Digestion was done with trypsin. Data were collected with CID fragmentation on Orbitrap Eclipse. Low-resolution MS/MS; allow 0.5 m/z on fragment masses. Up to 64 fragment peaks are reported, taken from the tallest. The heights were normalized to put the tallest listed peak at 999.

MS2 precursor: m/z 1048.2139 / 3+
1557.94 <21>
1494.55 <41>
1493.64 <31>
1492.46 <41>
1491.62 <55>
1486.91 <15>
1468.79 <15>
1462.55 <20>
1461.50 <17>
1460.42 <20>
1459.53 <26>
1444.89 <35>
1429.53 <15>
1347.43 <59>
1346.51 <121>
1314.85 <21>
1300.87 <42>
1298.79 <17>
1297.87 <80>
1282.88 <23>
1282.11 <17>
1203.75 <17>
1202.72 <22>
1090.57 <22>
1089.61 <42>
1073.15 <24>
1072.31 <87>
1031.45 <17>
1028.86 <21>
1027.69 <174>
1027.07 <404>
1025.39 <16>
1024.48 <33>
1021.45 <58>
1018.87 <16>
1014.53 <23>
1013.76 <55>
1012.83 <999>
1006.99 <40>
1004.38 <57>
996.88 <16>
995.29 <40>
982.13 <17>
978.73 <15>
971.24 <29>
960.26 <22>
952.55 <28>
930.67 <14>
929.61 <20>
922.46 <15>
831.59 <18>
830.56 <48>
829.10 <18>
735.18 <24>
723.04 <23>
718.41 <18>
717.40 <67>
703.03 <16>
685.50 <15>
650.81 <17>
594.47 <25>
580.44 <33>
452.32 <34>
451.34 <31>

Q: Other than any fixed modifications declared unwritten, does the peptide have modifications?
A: Reportable modification: yes; a TMTpro tag on the N-terminus, oxidation on M1, carbamidomethylation on C3, carbamidomethylation on C16 and a TMTpro tag on K21.

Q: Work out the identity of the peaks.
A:
451.34	y1 +K(tmtpro)
580.44	y2 +E
717.40	y3 +H
830.56	y4 +L
929.61	y5 +V
1089.61	y6 +C(cam)
1202.72	y7 +L
1444.89	y9 +NQ
723.04	y9^2
1557.94	y10 +L
1297.87	y19^2
452.32	b1 +(tmtpro)-M(ox)
1024.48	b6
971.24	b14^2
1027.07	b15^2 +L
1346.51	y20^2 or b20^2
718.41	y3 isotope
831.59	y4 isotope
930.67	y5 isotope
1025.39	b6 isotope
1090.57	y6 isotope
1203.75	y7 isotope

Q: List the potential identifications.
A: (tmtpro)-M(ox)PC(cam)AEDYLSVVLNQLC(cam)VLHEK(tmtpro)
Probability: 99%